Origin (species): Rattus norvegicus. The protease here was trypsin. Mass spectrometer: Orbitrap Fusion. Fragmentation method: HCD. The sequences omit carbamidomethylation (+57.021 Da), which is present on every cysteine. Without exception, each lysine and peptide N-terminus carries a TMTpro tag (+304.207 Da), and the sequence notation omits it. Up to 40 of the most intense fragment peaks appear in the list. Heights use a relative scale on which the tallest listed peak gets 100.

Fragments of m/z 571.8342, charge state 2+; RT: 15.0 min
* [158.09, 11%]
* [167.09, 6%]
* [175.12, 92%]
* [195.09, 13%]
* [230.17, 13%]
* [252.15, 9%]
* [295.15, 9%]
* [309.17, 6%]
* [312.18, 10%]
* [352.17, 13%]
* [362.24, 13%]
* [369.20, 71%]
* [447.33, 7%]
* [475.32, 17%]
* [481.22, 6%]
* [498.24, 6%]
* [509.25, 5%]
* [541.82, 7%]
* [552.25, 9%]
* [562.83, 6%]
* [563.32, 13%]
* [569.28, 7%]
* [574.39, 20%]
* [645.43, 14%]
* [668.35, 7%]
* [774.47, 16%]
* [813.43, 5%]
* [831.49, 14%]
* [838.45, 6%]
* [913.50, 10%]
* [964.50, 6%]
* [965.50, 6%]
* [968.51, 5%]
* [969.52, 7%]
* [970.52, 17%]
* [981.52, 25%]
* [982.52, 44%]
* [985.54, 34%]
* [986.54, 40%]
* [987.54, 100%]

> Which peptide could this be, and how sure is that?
{"GLVAEGHR": 0.99}

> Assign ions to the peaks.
{"y1": 175.12, "y3": 369.20, "b3": 574.39, "b2": 475.32, "b5": 774.47, "b4": 645.43, "b6": 831.49, "y3-NH3": 352.17, "b1": 362.24, "parent-NH3++": 563.32, "int GH": 195.09, "y1-NH3": 158.09, "y2": 312.18, "y2-NH3": 295.15, "y5-NH3": 552.25, "a2": 447.33, "y5": 569.28, "y6": 668.35, "parent-H2O++": 562.83, "y4": 498.24, "int GH-CO": 167.09, "y4-NH3": 481.22}

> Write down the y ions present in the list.
y1, y2, y3, y4, y5 and y6.

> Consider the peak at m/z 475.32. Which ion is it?
Assignment for m/z 475.32: b2, i.e. the first 2 residues (GL), charge 1+.

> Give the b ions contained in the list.
b1, b2, b3, b4, b5 and b6.